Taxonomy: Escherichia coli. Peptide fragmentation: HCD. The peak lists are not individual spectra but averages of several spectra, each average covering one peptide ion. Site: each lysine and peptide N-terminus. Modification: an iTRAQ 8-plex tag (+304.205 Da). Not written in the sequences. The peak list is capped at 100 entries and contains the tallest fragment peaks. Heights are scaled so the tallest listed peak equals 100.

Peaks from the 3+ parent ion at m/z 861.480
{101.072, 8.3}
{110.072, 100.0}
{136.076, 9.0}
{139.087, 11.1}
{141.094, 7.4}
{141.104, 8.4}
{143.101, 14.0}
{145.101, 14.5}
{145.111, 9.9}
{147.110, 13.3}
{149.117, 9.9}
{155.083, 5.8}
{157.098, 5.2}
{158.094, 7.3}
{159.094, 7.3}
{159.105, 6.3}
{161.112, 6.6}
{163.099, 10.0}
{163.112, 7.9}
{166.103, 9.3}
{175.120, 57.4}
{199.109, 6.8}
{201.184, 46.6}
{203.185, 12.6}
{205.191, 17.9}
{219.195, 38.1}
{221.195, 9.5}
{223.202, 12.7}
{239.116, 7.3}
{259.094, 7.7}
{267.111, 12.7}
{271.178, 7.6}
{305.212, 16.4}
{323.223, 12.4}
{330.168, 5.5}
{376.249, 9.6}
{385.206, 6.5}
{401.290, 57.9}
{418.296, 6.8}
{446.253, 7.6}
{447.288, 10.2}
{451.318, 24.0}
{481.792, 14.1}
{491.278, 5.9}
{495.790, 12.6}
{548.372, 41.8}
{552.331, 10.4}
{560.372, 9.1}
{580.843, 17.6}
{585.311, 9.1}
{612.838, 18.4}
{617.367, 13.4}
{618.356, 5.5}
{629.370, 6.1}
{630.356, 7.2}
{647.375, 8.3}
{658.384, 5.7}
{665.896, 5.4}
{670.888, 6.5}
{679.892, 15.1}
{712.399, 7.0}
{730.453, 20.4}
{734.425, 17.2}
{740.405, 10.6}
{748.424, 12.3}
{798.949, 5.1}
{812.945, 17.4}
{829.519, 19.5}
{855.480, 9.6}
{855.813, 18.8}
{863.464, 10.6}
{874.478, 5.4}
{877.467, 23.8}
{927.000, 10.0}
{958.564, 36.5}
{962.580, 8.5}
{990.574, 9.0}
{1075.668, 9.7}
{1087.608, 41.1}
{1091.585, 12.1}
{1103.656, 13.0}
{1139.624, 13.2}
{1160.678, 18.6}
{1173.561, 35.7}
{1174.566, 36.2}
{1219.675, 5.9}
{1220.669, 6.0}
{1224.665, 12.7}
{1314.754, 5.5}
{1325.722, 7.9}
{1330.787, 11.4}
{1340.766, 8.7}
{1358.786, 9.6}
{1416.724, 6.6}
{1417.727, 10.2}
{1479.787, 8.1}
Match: GERPFVLGPTHEEVITDLIR
Reliability: confident
Other contenders: -
PTMs: only the fixed ones
Formula: C109[13C]7H188N31[15N]O34
Calculated monoisotopic mass: 2581.4171 Da
Bond coverage: 15 of 19
Annotated peaks: 110.07: imm H; 401.29: y3; 175.12: y1; 1087.61: y9; 958.56: y8; 877.47: b13²⁺; 730.45: y6; 829.52: y7; 855.81: p-NH3³⁺; 1160.68: b8; 612.84: y10²⁺; 580.84: b8²⁺; 812.95: b12²⁺; 305.21: intact tag; 679.89: b10²⁺; 617.37: y5; 1139.62: b18-NH3²⁺; 1103.66: b7; 267.11: int(HE); 1224.67: y10; 495.79: b6²⁺; 748.42: b11²⁺; 1091.59: b17²⁺; 1330.79: a10; 740.41: y13²⁺; 552.33: b7²⁺; 927.00: b14²⁺; 1075.67: a7; 855.48: p-H2O³⁺; 1358.79: b10; 990.57: b6; 1340.77: b10-H2O; 962.58: a6; 647.38: b3; 1479.79: y13; 1325.72: y11; 259.09: int(EE); 271.18: y2-NH3; 446.25: b5²⁺; 158.09: y1-NH3; 239.12: int(TH); 630.36: b3-NH3; 199.11: int(PT); 670.89: b10-H2O²⁺; 629.37: b9²⁺; 491.28: b2; 155.08: int(GP); 330.17: int(ITD); 874.48: b5-NH3